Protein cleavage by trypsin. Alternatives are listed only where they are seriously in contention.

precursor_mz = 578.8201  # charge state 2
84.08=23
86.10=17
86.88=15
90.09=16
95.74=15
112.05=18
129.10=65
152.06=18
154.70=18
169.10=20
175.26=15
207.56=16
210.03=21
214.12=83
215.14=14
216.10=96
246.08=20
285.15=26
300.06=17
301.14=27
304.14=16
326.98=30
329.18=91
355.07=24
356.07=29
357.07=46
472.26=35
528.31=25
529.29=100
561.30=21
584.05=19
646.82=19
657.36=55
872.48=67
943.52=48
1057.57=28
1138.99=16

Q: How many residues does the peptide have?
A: 11 residues.

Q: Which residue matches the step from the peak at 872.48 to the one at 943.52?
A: Here the gap is 71.04, a match for alanine (A) with its residue mass of 71.04.

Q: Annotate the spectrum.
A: 529.29 -> y10^2, 329.18 -> y6^2, 214.12 -> b2, 872.48 -> y8, 129.10 -> y1-18, 657.36 -> y6, 943.52 -> y9, 472.26 -> y9^2, 285.15 -> b3, 528.31 -> y5, 84.08 -> Imm-K-17, 86.10 -> Imm-L/I

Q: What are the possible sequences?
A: VNASKELNGPK [very strong]

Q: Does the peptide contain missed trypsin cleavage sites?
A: Total missed: 1 (after K5).

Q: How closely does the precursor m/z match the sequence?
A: A theoretical m/z of 578.8197 puts the error at +0.7 ppm.

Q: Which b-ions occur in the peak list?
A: b2 and b3.

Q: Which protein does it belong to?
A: 6-phosphogluconate dehydrogenase, decarboxylating (gnd, Q931R3), residues 296 to 306.